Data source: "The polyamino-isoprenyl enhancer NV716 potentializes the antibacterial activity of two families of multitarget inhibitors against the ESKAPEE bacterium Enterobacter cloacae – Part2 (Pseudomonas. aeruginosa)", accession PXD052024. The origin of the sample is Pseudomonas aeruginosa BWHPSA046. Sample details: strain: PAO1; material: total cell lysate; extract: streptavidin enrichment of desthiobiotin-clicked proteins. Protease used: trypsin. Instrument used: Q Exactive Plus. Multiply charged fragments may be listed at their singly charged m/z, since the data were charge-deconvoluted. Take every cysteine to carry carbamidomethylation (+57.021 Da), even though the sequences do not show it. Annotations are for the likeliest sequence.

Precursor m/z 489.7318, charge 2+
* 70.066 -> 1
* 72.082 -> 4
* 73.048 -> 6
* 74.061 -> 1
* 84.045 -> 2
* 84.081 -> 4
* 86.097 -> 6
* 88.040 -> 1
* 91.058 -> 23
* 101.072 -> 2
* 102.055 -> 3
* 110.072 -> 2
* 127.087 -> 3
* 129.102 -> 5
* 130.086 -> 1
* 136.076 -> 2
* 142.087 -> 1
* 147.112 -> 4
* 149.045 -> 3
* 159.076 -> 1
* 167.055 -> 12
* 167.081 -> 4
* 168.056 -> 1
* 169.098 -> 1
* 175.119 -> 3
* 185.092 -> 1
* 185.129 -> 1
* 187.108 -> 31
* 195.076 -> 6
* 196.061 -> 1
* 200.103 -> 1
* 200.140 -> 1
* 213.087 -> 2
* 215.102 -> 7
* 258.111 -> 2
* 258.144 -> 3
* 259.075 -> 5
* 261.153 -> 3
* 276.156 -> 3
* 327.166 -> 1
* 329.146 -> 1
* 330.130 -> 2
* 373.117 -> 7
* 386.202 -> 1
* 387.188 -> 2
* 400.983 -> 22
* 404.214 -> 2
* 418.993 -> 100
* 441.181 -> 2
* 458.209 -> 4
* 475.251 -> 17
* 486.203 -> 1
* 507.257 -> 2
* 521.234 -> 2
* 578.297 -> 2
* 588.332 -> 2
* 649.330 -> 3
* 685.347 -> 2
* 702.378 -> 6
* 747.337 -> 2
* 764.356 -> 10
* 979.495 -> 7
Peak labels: y1 at 147.11, y2 at 276.16, y3 at 404.21, y4 at 475.25, y5 at 588.33, y6 at 702.38, y1-H2O at 129.10, y1-NH3 at 130.09, y2-H2O at 258.14, y3-H2O at 386.20, y3-NH3 at 387.19, y6-NH3 at 685.35, b2-CH4SO at 213.09, b2-H2O at 259.08, b3-H2O at 373.12, b4-H2O at 486.20, a1 at 102.06, imm(E-H2O) at 84.05, imm(K-NH3) at 84.08, imm(L/I) at 86.10, imm(Q) at 101.07
Top hit: EM(+15.99)NIAQEK [firm]
Elemental formula: C39H67N11O16S; Theoretical neutral mass: 977.4488 Da; Bonds covered: 6 of 7; Species: Pseudomonas aeruginosa; Measured neutral mass: 977.449 Da; Residues whose order the peaks leave open: E1-M2